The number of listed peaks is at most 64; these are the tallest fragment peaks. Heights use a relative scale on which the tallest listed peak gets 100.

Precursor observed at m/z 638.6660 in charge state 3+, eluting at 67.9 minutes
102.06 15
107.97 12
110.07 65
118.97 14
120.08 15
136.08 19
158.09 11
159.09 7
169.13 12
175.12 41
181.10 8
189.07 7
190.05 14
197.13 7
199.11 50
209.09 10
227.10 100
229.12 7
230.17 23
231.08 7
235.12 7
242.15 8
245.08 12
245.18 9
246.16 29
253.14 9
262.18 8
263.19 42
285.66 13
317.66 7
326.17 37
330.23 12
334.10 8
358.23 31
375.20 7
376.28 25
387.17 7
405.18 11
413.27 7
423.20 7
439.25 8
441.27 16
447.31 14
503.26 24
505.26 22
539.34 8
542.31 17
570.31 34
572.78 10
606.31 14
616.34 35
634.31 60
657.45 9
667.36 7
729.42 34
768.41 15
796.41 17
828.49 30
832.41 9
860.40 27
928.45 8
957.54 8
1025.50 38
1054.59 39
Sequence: [TMT6plex]-GAM[Oxidation]EPEPEVLLQEAR
Reliability: very high
Mods: a TMT 6/10/11-plex tag on the N-terminus and oxidation on M3
Chemical formula: C79[13C]4H137N20[15N]O28S
Calculated monoisotopic mass: 1912.9767 Da
Backbone bonds with an ion: 12 of 14
Source protein: Cytokine receptor-like factor 3 (Crlf3, Q9Z2L7)
Protein positions: 3-17
Precursor neutral mass: 1912.976 Da
Residues the ladder does not order: G1-A2, P5-E6
Fragment annotation:
102.06 15 imm. E
107.97 12 unassigned
110.07 65 unassigned
118.97 14 unassigned
120.08 15 unassigned
136.08 19 unassigned
158.09 11 y1-NH3+
159.09 7 unassigned
169.13 12 unassigned
175.12 41 y1+
181.10 8 unassigned
189.07 7 unassigned
190.05 14 unassigned
197.13 7 unassigned
199.11 50 unassigned
209.09 10 unassigned
227.10 100 unassigned
229.12 7 unassigned
230.17 23 cleaved tag
231.08 7 unassigned
235.12 7 unassigned
242.15 8 unassigned
245.08 12 unassigned
245.18 9 unassigned
246.16 29 y2+
253.14 9 unassigned
262.18 8 unassigned
263.19 42 unassigned
285.66 13 unassigned
317.66 7 unassigned
326.17 37 int. PEV
330.23 12 a2+
334.10 8 unassigned
358.23 31 b2+
375.20 7 y3+
376.28 25 unassigned
387.17 7 unassigned
405.18 11 unassigned
413.27 7 unassigned
423.20 7 unassigned
439.25 8 int. PEVL
441.27 16 b3-CH4SO+
447.31 14 unassigned
503.26 24 y4+
505.26 22 b3+
539.34 8 unassigned
542.31 17 unassigned
570.31 34 b4-CH4SO+
572.78 10 unassigned
606.31 14 a4+
616.34 35 y5+
634.31 60 b4+
657.45 9 unassigned
667.36 7 b5-CH4SO+
729.42 34 y6+
768.41 15 unassigned
796.41 17 b6-CH4SO+
828.49 30 y7+
832.41 9 a6+
860.40 27 b6+
928.45 8 unassigned
957.54 8 y8+
1025.50 38 unassigned
1054.59 39 y9+

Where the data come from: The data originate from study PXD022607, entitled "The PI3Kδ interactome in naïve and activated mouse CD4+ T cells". The sample material stems from Mus musculus. The sample: material: CD4+ T cell blasts; extract: streptavidin affinity purification; mixed: p110δ-AviTag vs control pull-down, unstimulated vs TCR-stimulated. The digestion used trypsin. Spectra were recorded on Q Exactive Plus using HCD fragmentation.